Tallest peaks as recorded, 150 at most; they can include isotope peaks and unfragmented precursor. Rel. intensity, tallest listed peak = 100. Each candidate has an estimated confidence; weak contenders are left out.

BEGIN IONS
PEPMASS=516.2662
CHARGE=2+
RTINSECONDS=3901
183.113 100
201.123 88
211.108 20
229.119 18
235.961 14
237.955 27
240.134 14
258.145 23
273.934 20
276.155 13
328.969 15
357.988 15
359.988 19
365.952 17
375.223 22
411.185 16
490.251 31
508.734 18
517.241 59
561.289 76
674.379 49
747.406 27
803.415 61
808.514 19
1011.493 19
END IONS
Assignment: EVELADVEK
Probability correct: 0.99
Modified residues: none
Error: -0.4 ppm
Intensity explained: 50%
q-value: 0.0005
Observed mass: 1030.518 Da
Peak annotations: 201.123 = a2 | 211.108 = b2-H2O | 229.119 = b2 | 258.145 = y2-H2O | 276.155 = y2 | 375.223 = y3 | 490.251 = y4 | 561.289 = y5 | 674.379 = y6 | 803.415 = y7

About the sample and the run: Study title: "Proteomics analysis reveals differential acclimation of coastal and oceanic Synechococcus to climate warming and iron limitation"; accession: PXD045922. Conditions of this sample: organism: Synechococcus sp; material: cells; medium: Aquil synthetic seawater. The proteins underwent trypsin digestion. Spectra from Q Exactive.